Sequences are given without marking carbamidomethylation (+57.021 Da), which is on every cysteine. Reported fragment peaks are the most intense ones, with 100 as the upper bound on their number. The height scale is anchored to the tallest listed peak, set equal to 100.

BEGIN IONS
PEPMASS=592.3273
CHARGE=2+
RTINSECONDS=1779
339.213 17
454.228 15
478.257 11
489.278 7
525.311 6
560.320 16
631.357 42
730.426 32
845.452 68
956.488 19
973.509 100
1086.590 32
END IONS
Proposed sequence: PLQDVAANISR (confidence 0.99)
Calculated mass: 1182.6357 Da
Precursor mass error: +3.7 ppm
Protein match: Probable plastid-lipid-associated protein 3, chloroplastic (PAP3, O82291)
Protein positions: 314-324
Species: Arabidopsis thaliana
Measured neutral mass: 1182.640 Da
Peptide ends: one end was not made by the enzyme
Stretches of unproven order: N8-R11
Peak labels:
| m/z | ion |
|---|---|
| 454.23 | b4 |
| 478.26 | y9-H2O++ |
| 489.28 | y4 |
| 560.32 | y5 |
| 631.36 | y6 |
| 730.43 | y7 |
| 845.45 | y8 |
| 956.49 | y9-NH3 |
| 973.51 | y9 |
| 1086.59 | y10 |

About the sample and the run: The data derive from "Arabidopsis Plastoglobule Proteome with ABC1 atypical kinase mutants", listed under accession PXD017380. In terms of species, the sample is from Arabidopsis thaliana. Experimental condition: strain: Col-0; time: 2.5 weeks growth; medium: soil, 16 hour photoperiod. Proteins were digested with trypsin. The instrument was Q Exactive.